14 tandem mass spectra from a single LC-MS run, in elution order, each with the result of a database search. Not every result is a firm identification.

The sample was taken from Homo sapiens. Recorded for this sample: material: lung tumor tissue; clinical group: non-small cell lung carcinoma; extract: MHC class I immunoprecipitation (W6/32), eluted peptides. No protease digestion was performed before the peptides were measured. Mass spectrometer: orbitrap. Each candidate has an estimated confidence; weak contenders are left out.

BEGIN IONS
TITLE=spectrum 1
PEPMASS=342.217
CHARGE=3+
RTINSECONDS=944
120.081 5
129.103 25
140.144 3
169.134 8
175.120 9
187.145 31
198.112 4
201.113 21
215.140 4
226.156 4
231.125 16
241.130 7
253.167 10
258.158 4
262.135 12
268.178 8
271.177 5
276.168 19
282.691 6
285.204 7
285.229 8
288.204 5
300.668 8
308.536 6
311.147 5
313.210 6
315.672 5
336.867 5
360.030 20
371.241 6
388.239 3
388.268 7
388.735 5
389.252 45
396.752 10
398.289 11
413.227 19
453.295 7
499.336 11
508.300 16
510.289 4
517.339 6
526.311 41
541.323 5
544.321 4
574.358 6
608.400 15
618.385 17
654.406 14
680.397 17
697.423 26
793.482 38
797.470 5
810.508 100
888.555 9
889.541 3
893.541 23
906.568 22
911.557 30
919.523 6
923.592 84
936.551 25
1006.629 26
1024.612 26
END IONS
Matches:
#1 TLRKHTRL: firm
Modifications: none; Calculated monoisotopic mass: 1023.6301 Da; Backbone bonds with an ion: 7 of 7; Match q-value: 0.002
Assignments: {"a2": 187.145, "b2": 215.140, "TR internal": 258.158, "y2-NH3": 271.177, "RK internal": 285.204, "y2": 288.204, "y7+++": 308.536, "b3": 371.241, "y3": 389.252, "y6-H2O++": 396.752, "LRK internal": 398.289, "y7-H2O++": 453.295, "b4": 499.336, "y4-H2O": 508.300, "y4": 526.311, "b5-H2O": 618.385, "y5": 654.406, "y6-NH3": 793.482, "y6": 810.508, "b7": 893.541, "y7-NH3": 906.568, "y7": 923.592}

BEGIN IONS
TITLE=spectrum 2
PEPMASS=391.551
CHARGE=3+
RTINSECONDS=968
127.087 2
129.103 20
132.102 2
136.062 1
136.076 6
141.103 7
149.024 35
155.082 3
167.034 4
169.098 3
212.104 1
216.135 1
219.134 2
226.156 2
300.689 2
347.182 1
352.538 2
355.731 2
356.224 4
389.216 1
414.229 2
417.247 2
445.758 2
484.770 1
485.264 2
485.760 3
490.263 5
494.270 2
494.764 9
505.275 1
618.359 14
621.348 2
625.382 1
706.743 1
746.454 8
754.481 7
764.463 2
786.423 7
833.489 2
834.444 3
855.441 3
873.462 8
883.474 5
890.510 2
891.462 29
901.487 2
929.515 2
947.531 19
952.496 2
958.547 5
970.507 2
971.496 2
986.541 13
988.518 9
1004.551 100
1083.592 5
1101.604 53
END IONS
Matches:
#1 APGGGSKKRDSL: firm
Modifications: none; Calculated monoisotopic mass: 1171.6309 Da; Backbone bonds with an ion: 10 of 11; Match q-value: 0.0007
Assignments: {"PG-CO internal": 127.087, "y1": 132.102, "a2": 141.103, "PG internal": 155.082, "b2": 169.098, "PGG internal": 212.104, "SK internal": 216.135, "y2": 219.134, "y7++": 417.247, "y8++": 445.758, "y4": 490.263, "y10-NH3++": 494.270, "y5": 618.359, "y6": 746.454, "y7": 833.489, "y8": 890.510, "y9-H2O": 929.515, "y9": 947.531, "y10-H2O": 986.541, "y10": 1004.551, "y11-H2O": 1083.592, "y11": 1101.604}

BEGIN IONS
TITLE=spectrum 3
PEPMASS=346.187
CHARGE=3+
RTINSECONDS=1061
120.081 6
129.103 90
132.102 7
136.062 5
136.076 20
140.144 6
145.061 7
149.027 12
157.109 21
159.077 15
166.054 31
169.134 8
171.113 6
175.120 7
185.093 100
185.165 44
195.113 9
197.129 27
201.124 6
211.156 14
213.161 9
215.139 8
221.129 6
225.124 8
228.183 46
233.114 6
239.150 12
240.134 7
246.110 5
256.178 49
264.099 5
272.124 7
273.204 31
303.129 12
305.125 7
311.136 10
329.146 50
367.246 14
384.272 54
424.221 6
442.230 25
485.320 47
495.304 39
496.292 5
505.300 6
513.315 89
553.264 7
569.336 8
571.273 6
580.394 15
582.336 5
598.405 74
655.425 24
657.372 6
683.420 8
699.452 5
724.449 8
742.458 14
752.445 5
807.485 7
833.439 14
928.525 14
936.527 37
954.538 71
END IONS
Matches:
#1 RVKEIGSTM(+15.99): firm
Modifications: oxidation on M9; Calculated monoisotopic mass: 1035.5383 Da; Backbone bonds with an ion: 5 of 8; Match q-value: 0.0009
Assignments: {"b2-NH3++": 120.081, "y1": 166.054, "a2": 228.183, "b2-NH3": 239.150, "GST internal": 246.110, "b2": 256.178, "b3-NH3": 367.246, "b3": 384.272, "a4": 485.320, "b4-H2O": 495.304, "b4-NH3": 496.292, "b4": 513.315, "a6": 655.425, "b6": 683.420, "b7-H2O": 752.445}

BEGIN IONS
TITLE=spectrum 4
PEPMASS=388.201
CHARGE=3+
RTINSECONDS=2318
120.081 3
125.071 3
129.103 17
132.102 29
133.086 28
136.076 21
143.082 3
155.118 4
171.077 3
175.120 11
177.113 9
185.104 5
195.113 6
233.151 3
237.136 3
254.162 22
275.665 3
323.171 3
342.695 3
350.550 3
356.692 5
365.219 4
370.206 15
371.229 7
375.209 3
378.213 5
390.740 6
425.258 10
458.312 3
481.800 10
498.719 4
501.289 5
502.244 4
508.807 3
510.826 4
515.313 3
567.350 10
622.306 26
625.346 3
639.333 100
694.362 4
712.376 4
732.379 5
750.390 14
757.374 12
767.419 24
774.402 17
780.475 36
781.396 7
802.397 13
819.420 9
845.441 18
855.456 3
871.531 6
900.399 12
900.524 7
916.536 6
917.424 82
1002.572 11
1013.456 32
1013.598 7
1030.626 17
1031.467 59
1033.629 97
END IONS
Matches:
#1 RPKENSMSTL: good
Modifications: none; Calculated monoisotopic mass: 1161.5812 Da; Backbone bonds with an ion: 5 of 9; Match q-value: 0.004
Assignments: {"y1": 132.102, "y2": 233.151, "b2-NH3": 237.136, "b2": 254.162, "b6++": 356.692, "b5": 625.346, "b6-H2O": 694.362, "b6": 712.376}

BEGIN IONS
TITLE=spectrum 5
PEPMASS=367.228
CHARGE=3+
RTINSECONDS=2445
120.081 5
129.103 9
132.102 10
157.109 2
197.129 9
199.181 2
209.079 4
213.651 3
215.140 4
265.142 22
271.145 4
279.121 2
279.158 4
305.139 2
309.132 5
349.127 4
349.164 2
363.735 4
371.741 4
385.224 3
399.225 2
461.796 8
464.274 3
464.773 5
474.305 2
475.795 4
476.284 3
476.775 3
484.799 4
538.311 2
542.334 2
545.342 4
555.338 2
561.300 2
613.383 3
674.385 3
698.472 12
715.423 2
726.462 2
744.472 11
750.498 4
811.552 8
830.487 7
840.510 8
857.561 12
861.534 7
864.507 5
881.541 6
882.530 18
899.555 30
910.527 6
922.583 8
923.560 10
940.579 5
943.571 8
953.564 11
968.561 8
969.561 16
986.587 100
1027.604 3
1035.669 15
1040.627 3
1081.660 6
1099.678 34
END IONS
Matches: no reliable match

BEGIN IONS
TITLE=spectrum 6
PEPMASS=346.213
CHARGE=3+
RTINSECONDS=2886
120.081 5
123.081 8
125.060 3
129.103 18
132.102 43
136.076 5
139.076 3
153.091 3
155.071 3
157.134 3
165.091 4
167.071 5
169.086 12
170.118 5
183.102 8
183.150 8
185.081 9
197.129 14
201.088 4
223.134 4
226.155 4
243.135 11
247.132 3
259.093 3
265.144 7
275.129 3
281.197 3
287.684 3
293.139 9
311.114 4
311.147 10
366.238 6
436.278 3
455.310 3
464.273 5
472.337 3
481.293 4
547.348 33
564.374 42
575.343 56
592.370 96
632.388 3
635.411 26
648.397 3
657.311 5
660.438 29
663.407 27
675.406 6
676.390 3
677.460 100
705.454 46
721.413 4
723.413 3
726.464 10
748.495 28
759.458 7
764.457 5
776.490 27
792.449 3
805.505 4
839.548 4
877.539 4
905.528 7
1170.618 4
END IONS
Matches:
#1 KVRAHLAEL: firm
Modifications: none; Calculated monoisotopic mass: 1035.6189 Da; Backbone bonds with an ion: 5 of 8; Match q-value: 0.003
Assignments: {"y1": 132.102, "y2-H2O": 243.135, "b5-H2O++": 287.684, "b4": 455.310, "VRAH internal": 464.273, "a5": 564.374, "b5-NH3": 575.343, "b5": 592.370, "a6": 677.460, "b6": 705.454, "a7": 748.495, "b7-NH3": 759.458, "b7": 776.490, "a8": 877.539, "b8": 905.528}

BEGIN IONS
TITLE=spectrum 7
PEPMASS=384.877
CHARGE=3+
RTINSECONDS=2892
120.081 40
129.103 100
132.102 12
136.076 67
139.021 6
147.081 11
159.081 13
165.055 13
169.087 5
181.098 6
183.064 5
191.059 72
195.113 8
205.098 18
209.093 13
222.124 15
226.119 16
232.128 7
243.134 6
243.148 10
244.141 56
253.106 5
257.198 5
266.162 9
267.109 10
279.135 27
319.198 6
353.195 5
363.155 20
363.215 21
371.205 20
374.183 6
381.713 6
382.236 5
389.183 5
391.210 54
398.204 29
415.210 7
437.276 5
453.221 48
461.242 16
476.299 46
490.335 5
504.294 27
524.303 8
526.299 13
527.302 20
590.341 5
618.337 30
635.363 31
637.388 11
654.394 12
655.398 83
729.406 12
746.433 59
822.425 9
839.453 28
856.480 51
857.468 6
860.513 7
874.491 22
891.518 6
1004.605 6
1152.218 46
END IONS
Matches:
#1 SRFLNKQPY: firm
Modifications: none; Calculated monoisotopic mass: 1151.6087 Da; Backbone bonds with an ion: 6 of 8; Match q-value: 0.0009
Assignments: {"F immonium": 120.081, "Y immonium": 136.076, "b2": 244.141, "y2": 279.135, "a3": 363.215, "NKQ internal": 371.205, "b3-NH3": 374.183, "y6++": 381.713, "y3-H2O": 389.183, "b3": 391.210, "a4": 476.299, "b4": 504.294, "a5": 590.341, "b5": 618.337, "b6-NH3": 729.406, "b6": 746.433, "b7-H2O": 856.480, "b7-NH3": 857.468, "b7": 874.491}

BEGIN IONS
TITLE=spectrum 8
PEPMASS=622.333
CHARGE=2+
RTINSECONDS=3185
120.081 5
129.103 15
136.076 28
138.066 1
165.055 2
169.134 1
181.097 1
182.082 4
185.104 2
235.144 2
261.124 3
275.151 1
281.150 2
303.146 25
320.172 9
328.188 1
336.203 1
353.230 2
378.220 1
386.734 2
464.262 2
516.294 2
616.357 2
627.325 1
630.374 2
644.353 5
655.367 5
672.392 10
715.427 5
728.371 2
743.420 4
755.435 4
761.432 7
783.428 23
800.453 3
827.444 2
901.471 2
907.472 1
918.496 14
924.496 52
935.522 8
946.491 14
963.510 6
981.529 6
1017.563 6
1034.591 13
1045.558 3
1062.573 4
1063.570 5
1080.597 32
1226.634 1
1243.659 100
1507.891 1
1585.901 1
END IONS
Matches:
#1 YRPVRQYVY: firm
Modifications: none; Calculated monoisotopic mass: 1242.6509 Da; Backbone bonds with an ion: 8 of 8; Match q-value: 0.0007
Assignments: {"Y immonium": 136.076, "y1": 182.082, "y2": 281.150, "b2-NH3": 303.146, "b2": 320.172, "b5-NH3++": 328.188, "RPV internal": 353.230, "b4": 516.294, "PVRQY internal": 644.353, "b5-NH3": 655.367, "b5": 672.392, "y5": 728.371, "PVRQYV internal": 743.420, "b6-NH3": 783.428, "b6": 800.453, "y6": 827.444, "y7-NH3": 907.472, "y7": 924.496, "a7": 935.522, "b7-NH3": 946.491, "b7": 963.510, "b8-NH3": 1045.558, "y8-NH3": 1063.570, "y8": 1080.597, "p": 1243.659}

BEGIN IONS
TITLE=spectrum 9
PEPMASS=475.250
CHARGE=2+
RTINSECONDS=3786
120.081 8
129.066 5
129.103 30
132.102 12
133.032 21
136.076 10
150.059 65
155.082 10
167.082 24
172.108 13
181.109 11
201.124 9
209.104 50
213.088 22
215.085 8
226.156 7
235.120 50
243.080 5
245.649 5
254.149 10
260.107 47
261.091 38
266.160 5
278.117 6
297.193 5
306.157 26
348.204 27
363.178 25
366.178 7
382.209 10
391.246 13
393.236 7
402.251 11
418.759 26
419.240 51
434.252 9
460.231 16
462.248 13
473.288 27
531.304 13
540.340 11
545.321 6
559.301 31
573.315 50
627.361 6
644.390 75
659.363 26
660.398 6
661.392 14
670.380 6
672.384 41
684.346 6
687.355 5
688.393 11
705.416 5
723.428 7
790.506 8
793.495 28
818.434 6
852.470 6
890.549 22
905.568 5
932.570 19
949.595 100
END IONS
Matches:
#1 LPHAPGVQM: firm
Modifications: none; Calculated monoisotopic mass: 948.4851 Da; Backbone bonds with an ion: 5 of 8; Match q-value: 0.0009
Assignments: {"y1": 150.059, "PGV internal": 254.149, "y2-H2O": 260.107, "y2-NH3": 261.091, "y2": 278.117, "PHA internal": 306.157, "b3": 348.204, "HAPG internal": 363.178, "PGVQ internal": 382.209, "a4": 391.246, "b4": 419.240, "PHAPG internal": 460.231, "a6": 545.321, "PHAPGV internal": 559.301, "b6": 573.315, "a7": 644.390, "b7": 672.384}

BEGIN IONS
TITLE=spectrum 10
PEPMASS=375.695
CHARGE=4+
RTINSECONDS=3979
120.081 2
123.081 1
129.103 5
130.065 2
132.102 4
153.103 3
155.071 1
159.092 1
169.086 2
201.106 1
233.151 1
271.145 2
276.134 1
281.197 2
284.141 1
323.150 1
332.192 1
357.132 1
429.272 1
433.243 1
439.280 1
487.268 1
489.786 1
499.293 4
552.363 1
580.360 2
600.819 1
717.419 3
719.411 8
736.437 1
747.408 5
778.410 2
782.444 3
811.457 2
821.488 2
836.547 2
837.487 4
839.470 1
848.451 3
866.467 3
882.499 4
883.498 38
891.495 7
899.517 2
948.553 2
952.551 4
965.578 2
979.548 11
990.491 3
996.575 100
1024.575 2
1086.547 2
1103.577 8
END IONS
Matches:
#1 APMPPDHFYRRL: good
Modifications: none; Calculated monoisotopic mass: 1498.7503 Da; Backbone bonds with an ion: 4 of 11; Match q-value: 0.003
Assignments: {"F immonium": 120.081, "y1": 132.102, "y9++": 600.819, "y6": 891.495, "y8-NH3": 1086.547, "y8": 1103.577}

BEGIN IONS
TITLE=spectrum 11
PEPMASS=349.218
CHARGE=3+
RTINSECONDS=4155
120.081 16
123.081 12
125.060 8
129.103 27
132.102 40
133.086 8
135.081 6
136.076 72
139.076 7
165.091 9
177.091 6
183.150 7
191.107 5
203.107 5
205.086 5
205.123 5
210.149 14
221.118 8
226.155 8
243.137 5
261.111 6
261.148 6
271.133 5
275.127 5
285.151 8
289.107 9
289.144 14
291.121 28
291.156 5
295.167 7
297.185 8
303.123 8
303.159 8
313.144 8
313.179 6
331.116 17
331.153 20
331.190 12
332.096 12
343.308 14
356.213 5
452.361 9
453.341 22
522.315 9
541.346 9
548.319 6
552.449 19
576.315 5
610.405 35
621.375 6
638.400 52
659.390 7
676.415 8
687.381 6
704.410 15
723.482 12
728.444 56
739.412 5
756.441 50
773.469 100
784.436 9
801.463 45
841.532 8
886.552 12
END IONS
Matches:
#1 LPKKNGLYL: good
Modifications: none; Calculated monoisotopic mass: 1044.6332 Da; Backbone bonds with an ion: 3 of 8; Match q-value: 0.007
Assignments: {"y1": 132.102, "Y immonium": 136.076, "a2": 183.150, "y2": 295.167, "a6": 610.405, "b6-NH3": 621.375, "b6": 638.400}

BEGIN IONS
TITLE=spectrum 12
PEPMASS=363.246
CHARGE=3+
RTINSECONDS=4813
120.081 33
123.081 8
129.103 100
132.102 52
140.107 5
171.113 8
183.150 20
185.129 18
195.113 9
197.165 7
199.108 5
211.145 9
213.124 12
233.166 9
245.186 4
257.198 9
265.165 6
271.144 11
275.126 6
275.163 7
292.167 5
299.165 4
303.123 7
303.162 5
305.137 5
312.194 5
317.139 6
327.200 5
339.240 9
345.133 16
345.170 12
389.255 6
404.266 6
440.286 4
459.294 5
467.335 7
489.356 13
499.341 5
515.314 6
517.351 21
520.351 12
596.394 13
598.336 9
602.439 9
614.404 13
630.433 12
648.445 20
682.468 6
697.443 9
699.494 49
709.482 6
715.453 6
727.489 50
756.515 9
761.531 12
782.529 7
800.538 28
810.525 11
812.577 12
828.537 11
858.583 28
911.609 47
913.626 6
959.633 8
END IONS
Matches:
#1 KTPLKKFLL: firm
Modifications: none; Calculated monoisotopic mass: 1086.7165 Da; Backbone bonds with an ion: 7 of 8; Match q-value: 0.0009
Assignments: {"F immonium": 120.081, "y1": 132.102, "b2-NH3": 213.124, "y2": 245.186, "TPL internal": 312.194, "b3": 327.200, "PLK internal": 339.240, "KFL internal": 389.255, "KKF internal": 404.266, "b4": 440.286, "PLKK internal": 467.335, "LKKF internal": 517.351, "y4": 520.351, "PLKKF internal": 614.404, "y5": 648.445, "PLKKFL internal": 727.489, "y6": 761.531, "y7": 858.583, "y8": 959.633}

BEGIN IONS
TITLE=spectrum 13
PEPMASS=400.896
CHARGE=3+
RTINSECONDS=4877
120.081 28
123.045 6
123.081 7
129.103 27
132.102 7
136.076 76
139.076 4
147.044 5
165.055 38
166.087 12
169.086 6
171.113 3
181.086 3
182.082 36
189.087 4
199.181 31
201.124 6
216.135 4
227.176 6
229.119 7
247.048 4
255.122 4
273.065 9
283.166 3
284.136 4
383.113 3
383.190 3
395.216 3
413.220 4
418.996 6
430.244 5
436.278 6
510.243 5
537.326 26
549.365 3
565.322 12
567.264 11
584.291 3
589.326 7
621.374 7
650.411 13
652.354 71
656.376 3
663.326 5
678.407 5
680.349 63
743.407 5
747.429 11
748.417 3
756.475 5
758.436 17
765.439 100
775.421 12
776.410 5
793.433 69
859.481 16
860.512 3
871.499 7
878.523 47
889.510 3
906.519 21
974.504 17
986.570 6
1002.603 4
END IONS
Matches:
#1 LLDTHRGLLY: firm
Modifications: none; Calculated monoisotopic mass: 1199.6663 Da; Backbone bonds with an ion: 7 of 9; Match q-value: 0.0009
Assignments: {"Y immonium": 136.076, "y1": 182.082, "a2": 199.181, "b2": 227.176, "THR internal": 395.216, "y7++": 430.244, "DTHR internal": 510.243, "y5": 621.374, "y6": 758.436, "a7": 765.439, "b7-H2O": 775.421, "b7-NH3": 776.410, "b7": 793.433, "y7": 859.481, "a8": 878.523, "b8": 906.519, "y8": 974.504}

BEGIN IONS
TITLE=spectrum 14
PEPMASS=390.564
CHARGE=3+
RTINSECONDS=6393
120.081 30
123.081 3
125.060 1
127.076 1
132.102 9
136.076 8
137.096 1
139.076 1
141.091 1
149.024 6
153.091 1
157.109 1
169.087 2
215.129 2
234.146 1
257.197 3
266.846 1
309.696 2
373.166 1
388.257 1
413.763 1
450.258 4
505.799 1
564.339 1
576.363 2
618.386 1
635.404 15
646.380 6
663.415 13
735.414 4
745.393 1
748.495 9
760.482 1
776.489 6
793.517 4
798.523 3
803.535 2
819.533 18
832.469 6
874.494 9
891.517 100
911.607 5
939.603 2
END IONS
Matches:
#1 RPRGPVIDFL: firm
Modifications: none; Calculated monoisotopic mass: 1168.6717 Da; Backbone bonds with an ion: 6 of 9; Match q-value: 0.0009
Assignments: {"F immonium": 120.081, "y1": 132.102, "b4++": 234.146, "b4-NH3": 450.258, "b5": 564.339, "b6-NH3": 646.380, "b6": 663.415, "a7": 748.495, "b7": 776.489, "b8-NH3": 874.494, "b8": 891.517}